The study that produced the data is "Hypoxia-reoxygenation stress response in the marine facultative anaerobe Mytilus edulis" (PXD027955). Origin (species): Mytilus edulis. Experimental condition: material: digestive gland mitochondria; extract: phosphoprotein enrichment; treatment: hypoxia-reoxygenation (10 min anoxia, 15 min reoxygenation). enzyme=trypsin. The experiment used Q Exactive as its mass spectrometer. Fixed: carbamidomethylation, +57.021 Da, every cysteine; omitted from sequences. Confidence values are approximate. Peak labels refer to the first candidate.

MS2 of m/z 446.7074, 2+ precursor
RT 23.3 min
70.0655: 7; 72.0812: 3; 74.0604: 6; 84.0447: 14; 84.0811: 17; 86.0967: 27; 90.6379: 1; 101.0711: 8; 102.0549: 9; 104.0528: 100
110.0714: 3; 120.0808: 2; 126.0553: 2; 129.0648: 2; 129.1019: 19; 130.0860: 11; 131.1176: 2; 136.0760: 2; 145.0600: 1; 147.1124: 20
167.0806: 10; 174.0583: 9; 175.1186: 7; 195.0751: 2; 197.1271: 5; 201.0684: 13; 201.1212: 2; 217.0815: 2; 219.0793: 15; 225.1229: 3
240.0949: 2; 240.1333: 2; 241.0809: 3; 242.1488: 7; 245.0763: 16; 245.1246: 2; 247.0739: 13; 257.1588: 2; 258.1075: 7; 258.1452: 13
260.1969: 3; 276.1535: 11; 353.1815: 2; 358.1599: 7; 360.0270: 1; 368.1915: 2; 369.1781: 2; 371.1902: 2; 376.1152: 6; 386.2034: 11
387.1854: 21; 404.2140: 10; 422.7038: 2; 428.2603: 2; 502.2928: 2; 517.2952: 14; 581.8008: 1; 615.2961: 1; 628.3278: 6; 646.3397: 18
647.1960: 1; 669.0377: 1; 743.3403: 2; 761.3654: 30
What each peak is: 147.1124 [y1], 276.1535 [y2], 404.2140 [y3], 517.2952 [y4], 646.3397 [y5], 761.3654 [y6], 247.0739 [b2], 376.1152 [b3], 129.1019 [y1-H2O], 130.0860 [y1-NH3], 258.1452 [y2-H2O], 386.2034 [y3-H2O], 387.1854 [y3-NH3], 628.3278 [y5-H2O], 219.0793 [a2], 217.0815 [int. DE-CO], 240.0949 [int. QE-H2O], 242.1488 [int. IQ], 245.0763 [int. DE], 258.1075 [int. QE], 353.1815 [int. EIQ-H2O], 358.1599 [int. DEI], 371.1902 [int. EIQ], 84.0447 [immonium E-H2O], 84.0811 [immonium K-NH3], 86.0967 [immonium L/I], 101.0711 [immonium Q], 102.0549 [immonium E], 104.0528 [immonium M]
Shortlist: {"MDEIQEK": "99%"}
Elemental formula: C36H61N9O15S; Calculated monoisotopic mass: 891.4008 Da; Error: -0.6 ppm; Explained intensity: 80%; Cleavages seen: 6 of 6; Protein match: MRPS27 (MEDL_52576, A0A8S3UC83); Taxon: Mytilus edulis; Measured neutral mass: 891.400 Da; Stretches of unproven order: none